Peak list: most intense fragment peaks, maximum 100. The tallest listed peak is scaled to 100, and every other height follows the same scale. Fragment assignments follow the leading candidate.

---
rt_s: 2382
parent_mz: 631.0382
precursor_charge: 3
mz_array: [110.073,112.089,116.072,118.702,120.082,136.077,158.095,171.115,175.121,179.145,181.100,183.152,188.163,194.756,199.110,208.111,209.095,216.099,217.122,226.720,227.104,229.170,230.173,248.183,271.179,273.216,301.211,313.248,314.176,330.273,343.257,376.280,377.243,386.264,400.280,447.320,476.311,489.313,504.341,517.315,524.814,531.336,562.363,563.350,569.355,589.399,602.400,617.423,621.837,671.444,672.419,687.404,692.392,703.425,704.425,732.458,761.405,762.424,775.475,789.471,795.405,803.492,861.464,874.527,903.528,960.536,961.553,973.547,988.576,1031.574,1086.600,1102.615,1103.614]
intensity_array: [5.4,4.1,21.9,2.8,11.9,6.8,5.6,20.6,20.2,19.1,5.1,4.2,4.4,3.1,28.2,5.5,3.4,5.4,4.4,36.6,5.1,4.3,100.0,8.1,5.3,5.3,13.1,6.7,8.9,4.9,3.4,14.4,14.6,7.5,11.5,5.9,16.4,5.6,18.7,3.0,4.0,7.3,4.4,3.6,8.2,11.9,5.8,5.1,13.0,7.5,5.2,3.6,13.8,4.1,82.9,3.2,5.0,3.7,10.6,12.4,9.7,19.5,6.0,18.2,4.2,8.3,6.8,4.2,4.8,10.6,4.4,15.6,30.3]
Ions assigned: [(116.072, "y1"), (120.082, "immonium F"), (199.110, "y2-H2O"), (217.122, "y2"), (230.173, "whole tag"), (314.176, "y3"), (377.243, "b1"), (476.311, "b2"), (589.399, "b3"), (671.444, "y4"), (687.404, "internal-TMK(tmt)P"), (704.425, "b4"), (789.471, "b10++"), (803.492, "b5"), (874.527, "b6"), (903.528, "y6"), (988.576, "b7")]
Top hit: (tmt)-FVIDVANTMK(tmt)PTP (confidence 99%)
Molecular formula: C81[13C]8H145N17[15N]2O23S | Monoisotopic mass: 1890.0691 Da | Bonds covered: 11 of 12 | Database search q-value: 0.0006 | Measured neutral mass: 1890.093 Da

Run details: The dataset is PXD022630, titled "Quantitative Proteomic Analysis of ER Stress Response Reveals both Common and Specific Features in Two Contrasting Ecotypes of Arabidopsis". Sample origin: Arabidopsis thaliana. The sample: material: whole seedlings. Proteins were subjected to digestion with trypsin. Mass spectrometer Q Exactive, fragmentation HCD.